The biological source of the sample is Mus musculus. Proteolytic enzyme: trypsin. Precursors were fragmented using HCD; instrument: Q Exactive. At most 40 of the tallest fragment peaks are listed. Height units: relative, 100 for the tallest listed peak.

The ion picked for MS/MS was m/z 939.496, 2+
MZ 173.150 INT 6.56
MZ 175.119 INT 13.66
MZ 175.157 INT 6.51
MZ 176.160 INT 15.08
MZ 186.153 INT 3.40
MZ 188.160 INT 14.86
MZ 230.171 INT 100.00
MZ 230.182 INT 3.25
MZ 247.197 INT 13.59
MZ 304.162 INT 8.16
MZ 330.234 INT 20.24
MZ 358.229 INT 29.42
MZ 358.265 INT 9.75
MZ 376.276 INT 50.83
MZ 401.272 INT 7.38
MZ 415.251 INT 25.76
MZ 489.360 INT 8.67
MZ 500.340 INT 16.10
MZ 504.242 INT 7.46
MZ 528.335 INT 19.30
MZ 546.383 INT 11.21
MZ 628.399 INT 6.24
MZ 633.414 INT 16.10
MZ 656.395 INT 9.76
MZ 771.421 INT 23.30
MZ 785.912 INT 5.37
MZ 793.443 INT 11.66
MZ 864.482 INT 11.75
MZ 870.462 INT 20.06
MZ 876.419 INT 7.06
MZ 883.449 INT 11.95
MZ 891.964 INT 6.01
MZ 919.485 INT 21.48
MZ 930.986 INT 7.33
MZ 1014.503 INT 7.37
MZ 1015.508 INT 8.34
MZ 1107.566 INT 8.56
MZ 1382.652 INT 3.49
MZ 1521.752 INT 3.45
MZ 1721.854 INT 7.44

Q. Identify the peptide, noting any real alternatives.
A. [+229.1629]-QGLQDNEAC[+57.0215]SGLK[+229.1629]
P(correct): 0.99
Other possibilities: none

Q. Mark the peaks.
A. 230.171: intact tag | 330.234: a1 | 358.229: b1 | 358.265: y1-H2O | 376.276: y1 | 415.251: b2 | 489.360: y2 | 500.340: a3 | 528.335: b3 | 546.383: y3 | 628.399: a4 | 633.414: y4 | 656.395: b4 | 771.421: b5 | 793.443: y5 | 864.482: y6 | 930.986: precursor-NH3++ | 1014.503: b7 | 1015.508: b7 iso1 | 1107.566: y8

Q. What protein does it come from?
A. Myosin XVIIIb (Myo18b, E9PV66), residues 929 to 941.

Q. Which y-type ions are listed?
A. y1, y2, y3, y4, y5, y6 and y8.